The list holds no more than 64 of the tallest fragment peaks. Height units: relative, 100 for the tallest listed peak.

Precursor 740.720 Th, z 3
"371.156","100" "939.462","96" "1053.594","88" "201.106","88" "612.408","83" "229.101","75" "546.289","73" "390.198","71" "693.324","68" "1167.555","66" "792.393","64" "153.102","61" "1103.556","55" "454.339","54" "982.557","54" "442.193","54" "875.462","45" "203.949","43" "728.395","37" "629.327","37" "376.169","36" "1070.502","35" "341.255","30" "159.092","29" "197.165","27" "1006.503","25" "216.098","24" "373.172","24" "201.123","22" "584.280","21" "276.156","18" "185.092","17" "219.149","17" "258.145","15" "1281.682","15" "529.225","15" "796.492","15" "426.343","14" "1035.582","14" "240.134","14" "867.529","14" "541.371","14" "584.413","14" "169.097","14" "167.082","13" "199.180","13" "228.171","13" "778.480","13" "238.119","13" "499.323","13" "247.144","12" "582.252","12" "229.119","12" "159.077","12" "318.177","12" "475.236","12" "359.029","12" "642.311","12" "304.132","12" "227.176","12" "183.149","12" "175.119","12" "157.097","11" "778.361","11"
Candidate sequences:
1) KVIISAPSADAPMFVM[+15.9949]GVNEK (prob. 99%)
PTMs: oxidation on M16 | Chemical formula: C98H162N24O30S2 | Share of listed intensity explained: 84% | Cleavages seen: 16 of 20 | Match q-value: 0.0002
Ions assigned: y2 = 276.16, y3 = 390.20, y5 = 546.29, y6 = 693.32, y7 = 792.39, y8 = 939.46, y9 = 1070.50, y10 = 1167.56, y10^2 = 584.28, b2 = 228.17, b3 = 341.26, b4 = 454.34, b5 = 541.37, b6 = 612.41, b8 = 796.49, b9 = 867.53, b10 = 982.56, b11 = 1053.59, b13 = 1281.68, y2-H2O = 258.15, y3-NH3 = 373.17, y6-CH4SO = 629.33, y7-CH4SO = 728.40, y8-CH4SO = 875.46, y9-CH4SO = 1006.50, y10-CH4SO = 1103.56, b8-H2O = 778.48, b11-H2O = 1035.58, a4 = 426.34, a6 = 584.41, internal GV = 157.10, internal SA = 159.08, internal PS-H2O = 167.08, internal AP = 169.10, internal PS = 185.09, internal II-CO = 199.18, internal PM-CO = 201.11, internal IS = 201.12, internal FV-CO = 219.15, internal II = 227.18, internal PM = 229.10, internal FV = 247.14, internal VM[+15.9949]G = 304.13, internal PSAD = 371.16, internal PMF = 376.17, internal PSADA = 442.19, internal PMFV = 475.24

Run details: Digested with trypsin. Mass spectrometer used: Q Exactive.